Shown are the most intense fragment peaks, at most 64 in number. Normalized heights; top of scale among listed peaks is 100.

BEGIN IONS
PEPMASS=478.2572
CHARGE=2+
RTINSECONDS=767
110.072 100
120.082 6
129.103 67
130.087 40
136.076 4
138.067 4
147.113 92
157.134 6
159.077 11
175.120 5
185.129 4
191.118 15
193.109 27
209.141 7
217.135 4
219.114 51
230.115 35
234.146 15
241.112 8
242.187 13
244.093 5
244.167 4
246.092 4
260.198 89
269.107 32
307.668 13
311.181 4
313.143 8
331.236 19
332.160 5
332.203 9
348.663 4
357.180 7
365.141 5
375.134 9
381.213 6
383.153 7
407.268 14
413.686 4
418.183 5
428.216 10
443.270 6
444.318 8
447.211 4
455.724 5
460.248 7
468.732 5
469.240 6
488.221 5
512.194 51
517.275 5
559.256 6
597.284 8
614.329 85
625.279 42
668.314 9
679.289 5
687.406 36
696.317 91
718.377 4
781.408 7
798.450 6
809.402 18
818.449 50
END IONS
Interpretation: HMNEIALK
How sure: confident
Formula: C41H70N12O12S
Theoretical neutral mass: 954.4957 Da
Error: +4.3 ppm
Matched intensity: 68%
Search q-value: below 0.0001
Observed mass: 954.500 Da
Peak annotations:
immonium H: 110.072
y1-H2O: 129.103
y1-NH3: 130.087
y1: 147.113
internal-IA-CO: 157.134
internal-IA: 185.129
a2: 241.112
y2-H2O: 242.187
internal-NE: 244.093
internal-MN: 246.092
y2: 260.198
b2: 269.107
b5++: 313.143
y3: 331.236
b6++: 348.663
internal-NEI: 357.180
b3-H2O: 365.141
internal-MNE: 375.134
b3: 383.153
internal-NEIA: 428.216
y4: 444.318
internal-MNEI: 488.221
b4: 512.194
a5: 597.284
b5: 625.279
b6-NH3: 679.289
y6: 687.406
b6: 696.317
a7: 781.408
b7: 809.402
y7: 818.449

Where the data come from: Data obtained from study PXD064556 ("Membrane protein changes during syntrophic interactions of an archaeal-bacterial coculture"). Organisms in this study: Nitratidesulfovibrio vulgaris str. Hildenborough and Methanococcus maripaludis S2. Sample details: material: whole cells; medium: CCMA medium, anaerobic, 37 °C; time: stationary phase. The enzyme used for digestion was trypsin. Acquisition: HCD on Orbitrap Exploris 480.